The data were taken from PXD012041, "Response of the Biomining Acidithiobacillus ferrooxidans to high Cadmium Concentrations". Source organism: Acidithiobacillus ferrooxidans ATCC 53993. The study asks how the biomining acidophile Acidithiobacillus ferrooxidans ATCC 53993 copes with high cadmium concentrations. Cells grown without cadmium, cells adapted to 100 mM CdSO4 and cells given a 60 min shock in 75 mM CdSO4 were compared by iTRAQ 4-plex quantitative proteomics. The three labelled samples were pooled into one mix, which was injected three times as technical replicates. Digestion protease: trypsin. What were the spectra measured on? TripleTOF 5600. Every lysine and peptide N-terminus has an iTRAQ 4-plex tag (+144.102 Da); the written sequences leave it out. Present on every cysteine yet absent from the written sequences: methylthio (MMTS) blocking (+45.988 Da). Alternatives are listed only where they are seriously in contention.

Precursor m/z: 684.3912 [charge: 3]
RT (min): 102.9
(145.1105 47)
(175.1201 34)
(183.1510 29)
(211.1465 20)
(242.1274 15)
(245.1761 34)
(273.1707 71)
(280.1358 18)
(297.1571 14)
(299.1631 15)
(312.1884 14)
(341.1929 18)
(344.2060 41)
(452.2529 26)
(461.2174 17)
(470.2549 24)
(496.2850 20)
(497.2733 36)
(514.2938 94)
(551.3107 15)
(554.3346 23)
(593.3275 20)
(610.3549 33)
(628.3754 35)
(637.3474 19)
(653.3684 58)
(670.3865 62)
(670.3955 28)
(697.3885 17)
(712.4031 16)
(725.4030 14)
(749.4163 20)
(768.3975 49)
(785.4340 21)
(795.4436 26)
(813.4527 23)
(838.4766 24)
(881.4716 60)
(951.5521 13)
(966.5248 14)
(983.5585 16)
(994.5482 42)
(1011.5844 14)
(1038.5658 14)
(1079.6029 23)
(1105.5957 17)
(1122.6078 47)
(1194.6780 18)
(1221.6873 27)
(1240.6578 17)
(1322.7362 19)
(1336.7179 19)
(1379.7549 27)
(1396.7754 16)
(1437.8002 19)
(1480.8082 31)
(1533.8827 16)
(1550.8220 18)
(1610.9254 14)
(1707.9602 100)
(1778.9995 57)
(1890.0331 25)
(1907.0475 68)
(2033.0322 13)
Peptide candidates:
#1 QAPLTGTVQIIDRPLER - high, 99%
Modified residues: only the fixed ones; Formula: C87[13C]3H155N26[15N]O27; Calculated mass: 2050.1657 Da; Share of listed intensity explained: 62%; Backbone bonds with an ion: 12 of 16; From protein: Pyruvate kinase (pyk, A0A2W1K120); Position in protein: 336-352; Species: Acidithiobacillus ferrooxidans; Observed mass: 2050.152 Da
Identified fragments:
- 175.1201: y1
- 245.1761: a1
- 273.1707: b1
- 312.1884: internal-PLT
- 344.2060: b2
- 470.2549: internal-QIID
- 496.2850: y4-H2O
- 497.2733: y4-NH3
- 514.2938: y4
- 554.3346: b4
- 653.3684: y5-NH3
- 670.3865: y11++
- 670.3955: y5
- 712.4031: b6
- 749.4163: y13++
- 768.3975: y6-NH3
- 785.4340: y6
- 795.4436: b7-H2O
- 813.4527: b7
- 881.4716: y7-NH3
- 994.5482: y8-NH3
- 1011.5844: y8
- 1122.6078: y9-NH3
- 1221.6873: y10-NH3
- 1322.7362: y11-NH3
- 1379.7549: y12-NH3
- 1396.7754: y12
- 1480.8082: y13-NH3
- 1610.9254: y14
- 1707.9602: y15
- 1778.9995: y16